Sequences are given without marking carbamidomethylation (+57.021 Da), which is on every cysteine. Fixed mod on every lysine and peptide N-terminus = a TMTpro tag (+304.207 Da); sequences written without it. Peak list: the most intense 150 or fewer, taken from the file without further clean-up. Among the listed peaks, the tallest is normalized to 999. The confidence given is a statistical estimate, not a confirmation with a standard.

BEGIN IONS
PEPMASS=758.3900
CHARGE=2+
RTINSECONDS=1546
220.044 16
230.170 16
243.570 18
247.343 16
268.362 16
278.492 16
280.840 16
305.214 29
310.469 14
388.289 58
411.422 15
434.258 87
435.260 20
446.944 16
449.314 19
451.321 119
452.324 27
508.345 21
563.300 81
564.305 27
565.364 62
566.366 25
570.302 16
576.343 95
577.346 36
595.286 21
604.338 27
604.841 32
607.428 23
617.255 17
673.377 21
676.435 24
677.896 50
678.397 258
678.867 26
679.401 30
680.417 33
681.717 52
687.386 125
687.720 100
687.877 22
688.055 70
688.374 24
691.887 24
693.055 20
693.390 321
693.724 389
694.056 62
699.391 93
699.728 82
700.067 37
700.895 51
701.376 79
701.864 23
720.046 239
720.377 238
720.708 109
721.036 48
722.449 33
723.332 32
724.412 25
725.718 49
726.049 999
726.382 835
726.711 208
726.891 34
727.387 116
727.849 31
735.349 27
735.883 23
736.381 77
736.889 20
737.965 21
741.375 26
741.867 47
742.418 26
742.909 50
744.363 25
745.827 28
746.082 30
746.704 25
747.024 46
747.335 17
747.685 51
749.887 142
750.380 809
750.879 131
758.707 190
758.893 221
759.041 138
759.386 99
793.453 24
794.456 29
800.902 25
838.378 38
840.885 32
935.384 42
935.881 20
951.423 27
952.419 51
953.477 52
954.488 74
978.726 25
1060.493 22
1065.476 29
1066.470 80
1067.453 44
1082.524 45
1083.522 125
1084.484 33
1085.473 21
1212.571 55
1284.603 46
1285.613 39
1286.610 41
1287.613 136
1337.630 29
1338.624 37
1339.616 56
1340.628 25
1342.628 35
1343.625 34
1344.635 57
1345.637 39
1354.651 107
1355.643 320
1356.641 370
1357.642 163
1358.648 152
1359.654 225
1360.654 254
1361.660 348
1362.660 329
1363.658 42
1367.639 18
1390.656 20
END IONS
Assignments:
- 305.21: tag ion
- 434.26: b1
- 435.26: b1 13C
- 451.32: y1
- 452.32: y1 13C
- 563.30: b2
- 564.31: b2 13C
- 565.36: y2
- 566.37: y2 13C
- 723.33: b3
- 793.45: y4
- 951.42: b5
- 953.48: y5
- 1082.52: y6
Top candidate: EECNNNK
Match confidence: 0.85
Formula: C49[13C]14H104N14[15N]4O22S; Theoretical neutral mass: 1514.7644 Da; Bond coverage: 5 of 6; From protein: RING-type E3 ubiquitin transferase (PF3D7_0826500, C0H4Y0); Residues: 22-28; Protein's organism: Plasmodium falciparum; Neutral mass: 1514.765 Da

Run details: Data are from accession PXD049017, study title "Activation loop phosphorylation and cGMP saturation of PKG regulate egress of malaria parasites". Taxon: Plasmodium falciparum 3D7. The study examines how stimulation loop phosphorylation (T695) and cGMP binding regulate the Plasmodium falciparum cGMP-dependent protein kinase PKG during egress. Schizonts from a PKG-GFP control line and rapamycin-treated T695A and T695E mutant lines were synchronised with compound 2, released for 15 minutes, and profiled by TMTpro 18-plex phosphoproteomics. All conditions are mixed in each run. Recorded for this sample: strain: 3D7; material: schizonts; treatment: compound 2 for 2 h then washout for 15 min; extract: phosphopeptides (SMOAC TiO2 and Fe-NTA), high pH reversed-phase fraction; tmt mix: PKG-GFP control, pkg T695A and pkg T695E lines (rapamycin treated), 3 biological x 2 technical replicates; fraction: 4. Digestion was done with trypsin. Tandem mass spectra were obtained on Orbitrap Eclipse by means of CID fragmentation.